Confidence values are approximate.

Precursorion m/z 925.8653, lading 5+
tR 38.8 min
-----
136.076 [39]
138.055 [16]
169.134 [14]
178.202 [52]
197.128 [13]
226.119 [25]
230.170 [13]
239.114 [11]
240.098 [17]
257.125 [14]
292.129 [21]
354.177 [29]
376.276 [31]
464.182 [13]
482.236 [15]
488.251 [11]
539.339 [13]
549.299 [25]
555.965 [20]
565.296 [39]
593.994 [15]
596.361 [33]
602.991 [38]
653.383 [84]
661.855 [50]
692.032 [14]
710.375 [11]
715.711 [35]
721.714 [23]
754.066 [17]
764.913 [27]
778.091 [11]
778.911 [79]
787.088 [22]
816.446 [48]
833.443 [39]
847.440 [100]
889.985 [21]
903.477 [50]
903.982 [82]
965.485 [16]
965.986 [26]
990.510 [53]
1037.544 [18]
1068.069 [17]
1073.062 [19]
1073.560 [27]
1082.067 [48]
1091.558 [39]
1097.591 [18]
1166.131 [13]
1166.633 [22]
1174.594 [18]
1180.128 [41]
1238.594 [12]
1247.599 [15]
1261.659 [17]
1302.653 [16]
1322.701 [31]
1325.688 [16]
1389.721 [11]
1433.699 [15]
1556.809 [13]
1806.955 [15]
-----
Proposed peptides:
- (tmt)-RPTEQQQPQPHHIPTSAPVYQQPQQQQM(ox)TSSYGGYK(tmt) (99%)
Calculated mass: 4624.2923 Da | Precursor mass error: -0.5 ppm | Protein match: LIM and SH3 domain protein 1 (Lasp1, Q61792) | Position in protein: 154-189 | Protein's organism: Mus musculus | Measured neutral mass: 4624.290 Da | Residues whose order the peaks leave open: R1-Q7, P8-Q9, P14-A17, P23-Q27
Fragment matches:
847.440 → b12^2
653.383 → y4
903.982 → b13^2
778.911 → b11^2
990.510 → y7
661.855 → b9^2
903.477 → y6
1082.067 → b17^2
816.446 → y5
1180.128 → b19^2
565.296 → b12^3
136.076 → immonium Y
1091.558 → y8
602.991 → b13^3
596.361 → y3
376.276 → y1
1322.701 → b9
354.177 → QQP internal
1073.560 → b17-18^2 isotope
549.299 → b7^2
226.119 → QP internal
721.714 → b17^3
787.088 → b19^3
292.129 → YQ internal
1073.062 → b17-18^2
1174.594 → y9-64
1037.544 → b16-18^2
1097.591 → b7
1261.659 → b20^2
754.066 → b18^3
1302.653 → y10-64
1325.688 → b21^2
1806.955 → b13
482.236 → QQQP internal
169.134 → PV-28 internal
257.125 → QQ internal
230.170 → tag ion
464.182 → QM(ox)TS internal
539.339 → y2
197.128 → PV internal
1556.809 → b11
1238.594 → y9
710.375 → b10^2
1389.721 → b22^2
488.251 → PVYQ internal

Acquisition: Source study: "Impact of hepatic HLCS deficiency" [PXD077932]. organism=Mus musculus. Experimental condition: run type: fraction series; material: liver; genotype: Hlcs floxed; time: 24 h fasted; tmt mix: eGFP-injected control and iCre-injected Hlcs liver knockout; fraction: 13. Proteolytic enzyme: trypsin. The spectra come from Orbitrap Fusion Lumos, and fragmentation was by HCD.